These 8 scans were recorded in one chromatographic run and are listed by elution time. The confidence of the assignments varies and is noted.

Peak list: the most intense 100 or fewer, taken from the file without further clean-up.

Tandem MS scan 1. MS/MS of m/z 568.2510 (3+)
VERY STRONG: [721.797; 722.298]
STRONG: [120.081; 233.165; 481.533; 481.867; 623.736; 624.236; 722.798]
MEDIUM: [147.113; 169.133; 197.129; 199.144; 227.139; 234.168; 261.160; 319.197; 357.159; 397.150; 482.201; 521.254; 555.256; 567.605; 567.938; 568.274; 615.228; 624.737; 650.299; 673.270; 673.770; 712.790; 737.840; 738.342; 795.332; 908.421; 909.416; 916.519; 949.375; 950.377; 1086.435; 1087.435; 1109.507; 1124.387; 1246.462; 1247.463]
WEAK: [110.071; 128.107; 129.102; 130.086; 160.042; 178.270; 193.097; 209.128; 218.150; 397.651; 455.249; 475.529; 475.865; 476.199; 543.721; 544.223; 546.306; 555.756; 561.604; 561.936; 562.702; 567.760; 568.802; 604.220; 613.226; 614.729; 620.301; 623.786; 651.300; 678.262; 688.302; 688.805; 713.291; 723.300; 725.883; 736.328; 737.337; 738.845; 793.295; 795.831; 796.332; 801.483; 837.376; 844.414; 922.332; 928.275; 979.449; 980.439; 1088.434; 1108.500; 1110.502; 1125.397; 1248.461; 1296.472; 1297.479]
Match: LFPVC(+57.02)HD(-18.01)SDESDTAK
P(correct): 30%
Lower-ranked matches: LFPVC(+57.02)HDSD(-18.01)ESDTAK (confidence 30%); LFPVC(+57.02)HDS(-18.01)DESDTAK (confidence 25%)
The site of the modification is ambiguous.
What each peak is for the first candidate: 147.113 y1, 218.150 y2, 319.197 y3, 521.254 y5, 650.299 y6, 949.375 y9, 1086.435 y10, 543.721 y10(2+), 1246.462 y11, 623.736 y11(2+), 673.270 y12(2+), 721.797 y13(2+), 481.533 y13(3+), 795.332 y14(2+), 261.160 b2, 129.102 y1-H2O, 130.086 y1-NH3, 614.729 y11-H2O(2+), 615.228 y11-NH3(2+), 712.790 y13-H2O(2+), 233.165 a2, 169.133 internal PV-CO, 197.129 internal PV, 357.159 internal PVC(+57.02), 678.262 internal PVC(+57.02)HD(-18.01)S, 110.071 imm H, 120.081 imm F, 234.168 a2+i, 481.867 y13(3+)+i, 482.201 y13(3+)+2i, 544.223 y10(2+)+i, 624.236 y11(2+)+i, 624.737 y11(2+)+2i, 651.300 y6+i, 673.770 y12(2+)+i, 713.291 y13-H2O(2+)+i, 722.298 y13(2+)+i, 722.798 y13(2+)+2i, 723.300 y13(2+)+3i, 795.831 y14(2+)+i, 796.332 y14(2+)+2i, 950.377 y9+i, 1087.435 y10+i, 1088.434 y10+2i, 1247.463 y11+i, 1248.461 y11+2i

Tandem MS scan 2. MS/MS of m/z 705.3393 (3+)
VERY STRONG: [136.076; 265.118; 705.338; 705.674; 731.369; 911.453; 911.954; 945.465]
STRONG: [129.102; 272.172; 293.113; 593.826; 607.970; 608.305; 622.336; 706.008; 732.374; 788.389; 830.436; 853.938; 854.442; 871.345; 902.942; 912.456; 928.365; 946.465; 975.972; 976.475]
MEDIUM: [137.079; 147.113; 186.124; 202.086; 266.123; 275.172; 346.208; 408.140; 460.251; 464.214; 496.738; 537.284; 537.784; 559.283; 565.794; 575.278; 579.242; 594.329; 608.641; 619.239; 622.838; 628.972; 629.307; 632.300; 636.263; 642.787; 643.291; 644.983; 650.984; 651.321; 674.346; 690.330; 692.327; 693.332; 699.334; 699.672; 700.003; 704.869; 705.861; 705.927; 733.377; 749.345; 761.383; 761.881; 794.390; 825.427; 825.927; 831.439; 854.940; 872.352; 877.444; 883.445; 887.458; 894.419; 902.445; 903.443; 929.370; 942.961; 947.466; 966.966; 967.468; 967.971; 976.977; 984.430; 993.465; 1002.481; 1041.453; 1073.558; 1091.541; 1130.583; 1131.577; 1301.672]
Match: YENGK(+58.01)YDIKDVGVDNAGAK
P(correct): 55%
Lower-ranked matches: something else (confidence 45%)
What each peak is: 147.113 y1, 275.172 y3, 346.208 y4, 460.251 y5, 575.278 y6, 674.346 y7, 731.369 y8, 830.436 y9, 945.465 y10, 1073.558 y11, 537.284 y11(2+), 593.826 y12(2+), 1301.672 y13, 911.453 y17(2+), 607.970 y17(3+), 975.972 y18(2+), 650.984 y18(3+), 293.113 b2, 928.365 b7, 1041.453 b8, 642.787 b10(2+), 692.327 b11(2+), 129.102 y1-H2O, 902.445 y17-H2O(2+), 902.942 y17-NH3(2+), 966.966 y18-H2O(2+), 265.118 a2, 699.334 parent-H2O(3+), 705.338 parent(3+), 136.076 imm Y, 137.079 imm Y+i, 266.123 a2+i, 537.784 y11(2+)+i, 594.329 y12(2+)+i, 608.305 y17(3+)+i, 608.641 y17(3+)+2i, 643.291 b10(2+)+i, 651.321 y18(3+)+i, 699.672 parent-H2O(3+)+i, 700.003 parent-H2O(3+)+2i, 705.674 parent(3+)+i, 706.008 parent(3+)+2i, 732.374 y8+i, 733.377 y8+2i, 831.439 y9+i, 903.443 y17-NH3(2+)+i, 911.954 y17(2+)+i, 912.456 y17(2+)+2i, 929.370 b7+i, 946.465 y10+i, 947.466 y10+2i, 967.468 y18-H2O(2+)+i, 967.971 y18-H2O(2+)+2i, 976.475 y18(2+)+i, 976.977 y18(2+)+2i

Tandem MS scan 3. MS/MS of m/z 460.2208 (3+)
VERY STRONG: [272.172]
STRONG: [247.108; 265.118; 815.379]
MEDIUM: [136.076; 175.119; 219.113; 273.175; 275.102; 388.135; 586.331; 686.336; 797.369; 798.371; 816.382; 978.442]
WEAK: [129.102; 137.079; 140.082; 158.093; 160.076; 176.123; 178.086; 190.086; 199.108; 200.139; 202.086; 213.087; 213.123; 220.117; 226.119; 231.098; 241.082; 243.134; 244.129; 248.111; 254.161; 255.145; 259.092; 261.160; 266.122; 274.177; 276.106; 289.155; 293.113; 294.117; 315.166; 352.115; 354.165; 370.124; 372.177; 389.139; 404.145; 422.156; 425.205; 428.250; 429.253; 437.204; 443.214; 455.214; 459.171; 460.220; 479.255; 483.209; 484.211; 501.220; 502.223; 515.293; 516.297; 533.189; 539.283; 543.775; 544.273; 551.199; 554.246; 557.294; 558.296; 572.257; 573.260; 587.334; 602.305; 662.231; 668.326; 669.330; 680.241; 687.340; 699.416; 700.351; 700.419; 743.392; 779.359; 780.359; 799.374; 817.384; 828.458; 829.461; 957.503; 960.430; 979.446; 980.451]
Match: (+42.01)-SYEEELAKDPR
P(correct): 90%
Modifications: acetylation on the N-terminus; Theoretical neutral mass: 1377.6412 Da; Precursor mass error: -0.5 ppm; Matched intensity: 62%
What each peak is: 175.119 y1, 272.172 y2, 515.293 y4, 586.331 y5, 699.416 y6, 828.458 y7, 957.503 y8, 479.255 y8(2+), 543.775 y9(2+), 293.113 b2, 422.156 b3, 551.199 b4, 680.241 b5, 554.246 b9(2+), 158.093 y1-NH3, 254.161 y2-H2O, 255.145 y2-NH3, 275.102 b2-H2O, 404.145 b3-H2O, 533.189 b4-H2O, 662.231 b5-H2O, 265.118 a2, 460.220 parent(3+), 200.139 internal AK, 213.087 internal DP, 231.098 internal EE-CO, 241.082 internal EE-H2O, 243.134 internal EL, 244.129 internal KD, 259.092 internal EE, 315.166 internal AKD, 354.165 internal EEL-H2O, 370.124 internal EEE-H2O, 372.177 internal EEL, 388.135 internal EEE, 428.250 internal LAKD, 443.214 internal EELA, 501.220 internal EEEL, 136.076 imm Y, 137.079 imm Y+i, 176.123 y1+i, 266.122 a2+i, 273.175 y2+i, 274.177 y2+2i, 276.106 b2-H2O+i, 294.117 b2+i, 389.139 internal EEE+i, 429.253 internal LAKD+i, 502.223 internal EEEL+i, 516.297 y4+i, 544.273 y9(2+)+i, 587.334 y5+i, 700.419 y6+i, 829.461 y7+i

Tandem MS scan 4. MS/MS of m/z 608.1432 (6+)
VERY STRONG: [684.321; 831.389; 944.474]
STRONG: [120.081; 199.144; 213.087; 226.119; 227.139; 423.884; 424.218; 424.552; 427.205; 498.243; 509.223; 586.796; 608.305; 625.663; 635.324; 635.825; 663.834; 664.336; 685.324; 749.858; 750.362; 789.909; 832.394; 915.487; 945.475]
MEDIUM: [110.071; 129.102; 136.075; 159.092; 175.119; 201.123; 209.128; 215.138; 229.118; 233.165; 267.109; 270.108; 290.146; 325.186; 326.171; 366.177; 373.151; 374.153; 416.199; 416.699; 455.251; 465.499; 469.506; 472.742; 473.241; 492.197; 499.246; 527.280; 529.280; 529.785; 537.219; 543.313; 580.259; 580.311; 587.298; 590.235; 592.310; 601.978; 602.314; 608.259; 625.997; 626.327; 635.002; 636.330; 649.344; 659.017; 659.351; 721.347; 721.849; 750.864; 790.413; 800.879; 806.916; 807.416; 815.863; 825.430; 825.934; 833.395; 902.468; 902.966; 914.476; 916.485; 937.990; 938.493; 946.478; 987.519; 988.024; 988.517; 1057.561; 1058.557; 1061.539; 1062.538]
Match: (+26.02)-VTVEHPDKLEEKFPQVAATGDGPDIIFWAHDR
P(correct): 85%
Lower-ranked matches: something else (confidence 15%)
Modifications: an acetaldehyde adduct on the N-terminus; Theoretical neutral mass: 3642.8107 Da; Precursor mass error: +1.3 ppm; Matched intensity: 77%
What each peak is: 175.119 y1, 290.146 y2, 427.205 y3, 498.243 y4, 684.321 y5, 831.389 y6, 416.199 y6(2+), 944.474 y7, 472.742 y7(2+), 1057.561 y8, 529.280 y8(2+), 586.796 y9(2+), 635.324 y10(2+), 423.884 y10(3+), 663.834 y11(2+), 721.347 y12(2+), 749.858 y13(2+), 587.298 y31(6+), 227.139 b2, 455.251 b4, 592.310 b5, 789.909 b13(2+), 902.468 b15(2+), 601.978 b15(3+), 635.002 b16(3+), 987.519 b17(2+), 209.128 b2-H2O, 914.476 b8-H2O, 199.144 a2, 201.123 internal TV, 213.087 internal PD, 226.119 internal PQ, 229.118 internal VE, 267.109 internal EH, 270.108 internal DGP, 325.186 internal PQV, 326.171 internal PDI, 366.177 internal VEH, 110.071 imm H, 120.081 imm F, 159.092 imm W, 416.699 y6(2+)+i, 424.218 y10(3+)+i, 424.552 y10(3+)+2i, 473.241 y7(2+)+i, 499.246 y4+i, 529.785 y8(2+)+i, 602.314 b15(3+)+i, 635.825 y10(2+)+i, 636.330 y10(2+)+2i, 664.336 y11(2+)+i, 685.324 y5+i, 721.849 y12(2+)+i, 750.362 y13(2+)+i, 750.864 y13(2+)+2i, 790.413 b13(2+)+i, 832.394 y6+i, 833.395 y6+2i, 902.966 b15(2+)+i, 945.475 y7+i, 946.478 y7+2i, 988.024 b17(2+)+i, 988.517 b17(2+)+2i, 1058.557 y8+i

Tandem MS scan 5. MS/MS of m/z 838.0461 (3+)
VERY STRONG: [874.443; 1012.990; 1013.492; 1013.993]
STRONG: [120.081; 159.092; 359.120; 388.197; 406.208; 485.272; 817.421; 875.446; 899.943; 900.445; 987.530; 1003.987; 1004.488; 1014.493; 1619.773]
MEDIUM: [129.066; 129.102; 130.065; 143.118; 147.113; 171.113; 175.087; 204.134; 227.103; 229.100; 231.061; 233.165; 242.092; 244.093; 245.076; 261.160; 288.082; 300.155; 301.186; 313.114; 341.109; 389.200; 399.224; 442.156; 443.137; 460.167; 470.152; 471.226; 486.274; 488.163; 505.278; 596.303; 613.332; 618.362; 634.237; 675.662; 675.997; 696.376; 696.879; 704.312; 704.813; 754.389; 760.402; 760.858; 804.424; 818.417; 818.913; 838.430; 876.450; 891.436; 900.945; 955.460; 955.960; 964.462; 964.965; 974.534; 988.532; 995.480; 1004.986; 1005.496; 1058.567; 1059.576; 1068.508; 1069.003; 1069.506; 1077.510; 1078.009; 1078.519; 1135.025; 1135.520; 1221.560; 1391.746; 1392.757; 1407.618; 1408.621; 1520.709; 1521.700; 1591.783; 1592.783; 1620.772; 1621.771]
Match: AGDDEPEYEDGRGFGIGELVW(+15.99)GK
P(correct): 90%
Modifications: oxidation on W21; Theoretical neutral mass: 2511.1190 Da; Precursor mass error: -1.0 ppm; Matched intensity: 58%
What each peak is: 147.113 y1, 204.134 y2, 406.208 y3, 505.278 y4, 618.362 y5, 804.424 y7, 974.534 y9, 1391.746 y13, 696.376 y13(2+), 899.943 y16(2+), 964.462 y17(2+), 1012.990 y18(2+), 1077.510 y19(2+), 1135.025 y20(2+), 129.066 b2, 244.093 b3, 359.120 b4, 488.163 b5, 129.102 y1-H2O, 388.197 y3-H2O, 891.436 y16-NH3(2+), 955.460 y17-H2O(2+), 1003.987 y18-H2O(2+), 1068.508 y19-H2O(2+), 341.109 b4-H2O, 470.152 b5-H2O, 460.167 a5, 288.082 internal GDD, 300.155 internal IGE, 399.224 internal GELV, 634.237 internal PEYED, 120.081 imm F, 159.092 imm W, 389.200 y3-H2O+i, 696.879 y13(2+)+i, 900.445 y16(2+)+i, 900.945 y16(2+)+2i, 955.960 y17-H2O(2+)+i, 964.965 y17(2+)+i, 1004.488 y18-H2O(2+)+i, 1004.986 y18-H2O(2+)+2i, 1005.496 y18-H2O(2+)+3i, 1013.492 y18(2+)+i, 1013.993 y18(2+)+2i, 1014.493 y18(2+)+3i, 1069.003 y19-H2O(2+)+i, 1069.506 y19-H2O(2+)+2i, 1078.009 y19(2+)+i, 1078.519 y19(2+)+2i, 1135.520 y20(2+)+i, 1392.757 y13+i

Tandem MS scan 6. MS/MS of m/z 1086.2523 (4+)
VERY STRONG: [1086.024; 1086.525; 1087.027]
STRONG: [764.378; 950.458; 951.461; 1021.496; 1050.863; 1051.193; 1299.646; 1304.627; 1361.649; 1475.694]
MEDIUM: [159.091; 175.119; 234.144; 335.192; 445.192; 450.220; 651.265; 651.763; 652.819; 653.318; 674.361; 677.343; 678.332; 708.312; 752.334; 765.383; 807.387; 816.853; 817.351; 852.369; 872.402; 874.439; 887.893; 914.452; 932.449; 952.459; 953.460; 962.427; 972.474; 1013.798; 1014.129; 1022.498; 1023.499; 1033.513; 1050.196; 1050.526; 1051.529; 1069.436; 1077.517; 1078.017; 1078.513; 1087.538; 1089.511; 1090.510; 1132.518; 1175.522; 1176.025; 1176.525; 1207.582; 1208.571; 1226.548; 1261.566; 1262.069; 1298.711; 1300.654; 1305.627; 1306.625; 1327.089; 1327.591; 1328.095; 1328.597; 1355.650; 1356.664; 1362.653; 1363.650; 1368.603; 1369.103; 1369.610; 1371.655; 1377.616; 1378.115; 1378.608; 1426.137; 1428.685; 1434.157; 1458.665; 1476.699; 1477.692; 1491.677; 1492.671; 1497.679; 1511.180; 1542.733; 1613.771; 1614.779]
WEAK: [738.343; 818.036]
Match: unassigned

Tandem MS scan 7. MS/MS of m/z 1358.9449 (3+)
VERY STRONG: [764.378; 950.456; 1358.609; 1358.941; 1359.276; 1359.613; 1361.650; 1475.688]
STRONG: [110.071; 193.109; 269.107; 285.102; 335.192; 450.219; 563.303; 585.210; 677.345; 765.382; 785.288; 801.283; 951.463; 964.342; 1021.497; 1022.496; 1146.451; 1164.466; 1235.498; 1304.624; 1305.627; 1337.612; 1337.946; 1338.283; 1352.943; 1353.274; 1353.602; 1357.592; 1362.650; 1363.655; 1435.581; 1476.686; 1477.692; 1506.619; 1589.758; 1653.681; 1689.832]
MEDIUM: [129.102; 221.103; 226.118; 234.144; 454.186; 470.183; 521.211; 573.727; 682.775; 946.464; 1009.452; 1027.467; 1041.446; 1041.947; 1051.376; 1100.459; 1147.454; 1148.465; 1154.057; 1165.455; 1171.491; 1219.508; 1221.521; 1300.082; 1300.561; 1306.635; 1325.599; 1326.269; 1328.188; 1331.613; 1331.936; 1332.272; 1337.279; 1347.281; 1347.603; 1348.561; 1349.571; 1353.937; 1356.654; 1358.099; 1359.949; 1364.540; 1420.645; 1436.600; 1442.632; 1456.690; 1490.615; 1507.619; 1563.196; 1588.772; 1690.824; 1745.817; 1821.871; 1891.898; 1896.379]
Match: HM(+15.99)NADTDYSIAEAAFNKGETAMTINGPWAWSNIDTSK as its M+1 isotope
P(correct): 75%
Lower-ranked matches: HM(+15.99)NADTDYSIAEAAFN(+0.98)KGETAMTINGPWAWSNIDTSK (confidence 15%); something else (confidence 10%)
A deamidated peptide is hard to tell from a heavier isotope of the unmodified one.
What each peak is for the first candidate: 234.144 y2, 335.192 y3, 450.219 y4, 563.303 y5, 677.345 y6, 764.378 y7, 950.456 y8, 1021.497 y9, 1304.624 y11, 1361.650 y12, 1475.688 y13, 1588.772 y14, 1689.832 y15, 1891.898 y17, 946.464 y17(2+), 1154.057 y21(2+), 285.102 b2, 470.183 b4, 585.210 b5, 801.283 b7, 964.342 b8, 1051.376 b9, 1164.466 b10, 1235.498 b11, 1364.540 b12, 682.775 b12(2+), 1435.581 b13, 1506.619 b14, 1653.681 b15, 1041.446 b19(2+), 1300.082 b24(2+), 129.102 y1-H2O, 221.103 b2-CH4SO, 521.211 b5-CH4SO, 1100.459 b10-CH4SO, 1146.451 b10-H2O, 573.727 b10-H2O(2+), 1337.279 parent-CH4SO(3+), 1358.609 parent(3+), 110.071 imm H, 765.382 y7+i, 951.463 y8+i, 1022.496 y9+i, 1041.947 b19(2+)+i, 1147.454 b10-H2O+i, 1148.465 b10-H2O+2i, 1305.627 y11+i, 1306.635 y11+2i, 1337.612 parent-CH4SO(3+)+i, 1337.946 parent-CH4SO(3+)+2i, 1338.283 parent-CH4SO(3+)+3i, 1358.941 parent(3+)+i, 1359.276 parent(3+)+2i, 1359.613 parent(3+)+3i, 1362.650 y12+i, 1363.655 y12+2i, 1476.686 y13+i, 1477.692 y13+2i, 1507.619 b14+i, 1690.824 y15+i

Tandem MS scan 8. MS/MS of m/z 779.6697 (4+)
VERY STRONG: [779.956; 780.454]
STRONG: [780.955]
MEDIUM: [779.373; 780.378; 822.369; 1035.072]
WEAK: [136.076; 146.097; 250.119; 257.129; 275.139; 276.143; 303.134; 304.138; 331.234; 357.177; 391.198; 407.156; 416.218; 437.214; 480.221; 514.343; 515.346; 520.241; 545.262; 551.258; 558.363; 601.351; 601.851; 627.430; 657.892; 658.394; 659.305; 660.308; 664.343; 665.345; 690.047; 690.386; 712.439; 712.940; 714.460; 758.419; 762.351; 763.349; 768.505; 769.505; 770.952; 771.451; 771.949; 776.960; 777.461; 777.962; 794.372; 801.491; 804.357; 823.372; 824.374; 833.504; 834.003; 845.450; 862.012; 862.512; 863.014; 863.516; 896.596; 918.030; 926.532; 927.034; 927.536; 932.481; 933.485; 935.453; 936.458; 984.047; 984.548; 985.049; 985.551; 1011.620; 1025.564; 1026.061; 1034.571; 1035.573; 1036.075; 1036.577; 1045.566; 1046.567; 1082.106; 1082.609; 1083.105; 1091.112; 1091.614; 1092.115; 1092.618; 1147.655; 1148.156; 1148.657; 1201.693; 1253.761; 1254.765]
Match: (+26.02)-EFLENYLLTDEGLEAVNKDKPLGAVALK
P(correct): 90%
Modifications: an acetaldehyde adduct on the N-terminus; Theoretical neutral mass: 3114.6489 Da; Precursor mass error: +0.3 ppm; Matched intensity: 21%
What each peak is: 331.234 y3, 558.363 y6, 768.505 y8, 896.596 y9, 1011.620 y10, 1253.761 y12, 712.439 y14(2+), 776.960 y15(2+), 833.504 y16(2+), 862.012 y17(2+), 926.532 y18(2+), 984.047 y19(2+), 1034.571 y20(2+), 690.047 y20(3+), 1091.112 y21(2+), 1147.655 y22(2+), 303.134 b2, 416.218 b3, 545.262 b4, 659.305 b5, 822.369 b6, 935.453 b7, 1025.564 y20-H2O(2+), 1082.106 y21-H2O(2+), 1082.609 y21-NH3(2+), 804.357 b6-H2O, 275.139 a2, 794.372 a6, 357.177 internal LEN, 391.198 internal NYL, 407.156 internal ENY, 520.241 internal LENY, 136.076 imm Y, 276.143 a2+i, 304.138 b2+i, 660.308 b5+i, 690.386 y20(3+)+i, 712.940 y14(2+)+i, 769.505 y8+i, 777.461 y15(2+)+i, 777.962 y15(2+)+2i, 823.372 b6+i, 824.374 b6+2i, 834.003 y16(2+)+i, 862.512 y17(2+)+i, 863.014 y17(2+)+2i, 863.516 y17(2+)+3i, 927.034 y18(2+)+i, 927.536 y18(2+)+2i, 936.458 b7+i, 984.548 y19(2+)+i, 985.049 y19(2+)+2i, 985.551 y19(2+)+3i, 1026.061 y20-H2O(2+)+i, 1035.072 y20(2+)+i, 1035.573 y20(2+)+2i, 1036.075 y20(2+)+3i, 1083.105 y21-NH3(2+)+i, 1091.614 y21(2+)+i, 1092.115 y21(2+)+2i, 1092.618 y21(2+)+3i, 1148.156 y22(2+)+i, 1148.657 y22(2+)+2i, 1254.765 y12+i

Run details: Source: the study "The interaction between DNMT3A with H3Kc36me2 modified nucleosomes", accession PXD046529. The material is from Homo sapiens. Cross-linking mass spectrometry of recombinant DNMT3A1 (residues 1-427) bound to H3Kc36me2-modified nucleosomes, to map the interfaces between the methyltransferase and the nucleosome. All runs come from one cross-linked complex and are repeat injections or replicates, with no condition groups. DNMT3A1(1-427):H3Kc36me2 nucleosome complex cross-linked with EDC/sulfo-NHS, high-MW SDS-PAGE bands excised, trypsin digested, StageTip desalted; EASY-Spray 50 cm C18 nanoLC, Orbitrap Fusion Lumos, DDA, HCD, high/high acquisition. Sample details: material: recombinant DNMT3A1 (1-427) in complex with H3Kc36me2 nucleosomes; treatment: EDC/sulfo-NHS cross-linking; extract: gel bands above DNMT3A1 1-427, tryptic digest. Peptides were generated by digestion with trypsin. For these measurements the instrument was Orbitrap Fusion Lumos.